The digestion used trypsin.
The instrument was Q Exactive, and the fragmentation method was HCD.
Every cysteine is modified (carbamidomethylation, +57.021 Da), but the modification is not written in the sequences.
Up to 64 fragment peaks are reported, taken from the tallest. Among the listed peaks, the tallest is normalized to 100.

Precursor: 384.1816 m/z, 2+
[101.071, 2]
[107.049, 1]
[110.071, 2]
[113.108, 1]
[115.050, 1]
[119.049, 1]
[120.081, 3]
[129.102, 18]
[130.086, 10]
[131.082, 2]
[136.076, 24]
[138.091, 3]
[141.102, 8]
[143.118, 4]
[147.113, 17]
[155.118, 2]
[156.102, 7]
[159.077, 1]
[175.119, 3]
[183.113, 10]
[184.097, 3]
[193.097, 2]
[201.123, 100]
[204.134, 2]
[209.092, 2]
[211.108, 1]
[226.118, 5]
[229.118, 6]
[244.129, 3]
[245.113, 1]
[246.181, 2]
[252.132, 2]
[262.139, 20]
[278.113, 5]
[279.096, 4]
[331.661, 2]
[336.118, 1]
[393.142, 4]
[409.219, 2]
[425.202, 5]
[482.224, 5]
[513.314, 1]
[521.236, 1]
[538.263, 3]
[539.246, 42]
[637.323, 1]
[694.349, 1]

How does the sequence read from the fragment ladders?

Precursor m/z 384.1816 at 2+ works out to 766.349 Da neutral mass.

From the C-terminus, the y series, with water plus one proton (19.018) as its origin:
y1 147.113: +128.095 = K
y2 262.139: +115.026 = D
y3 425.202: +163.063 = Y
y4 482.224: +57.022 = G
y5 539.246: +57.022 = G
Subtract the last y ion from the whole peptide (MH+): 228.11 = tentatively D + L/I, or E + V, or M + P, order unknown

Reading, N- to C-terminus: (228.11 Da)GGYDK (unresolved stretches are given as masses).

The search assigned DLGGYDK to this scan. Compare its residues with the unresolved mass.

DL accounts for the 228.11 gap (calc. 228.111).
The whole peptide comes to 766.350 Da, against 766.349 measured.

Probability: 99%
Annotated peaks:
115.050	internal-GG
129.102	y1-H2O
130.086	y1-NH3
136.076	imm. Y
147.113	y1
201.123	a2
211.108	b2-H2O
229.118	b2
244.129	y2-H2O
245.113	y2-NH3
262.139	y2
278.113	internal-GGY
279.096	internal-YD
336.118	internal-GYD
393.142	internal-GGYD
425.202	y3
482.224	y4
521.236	y5-H2O
539.246	y5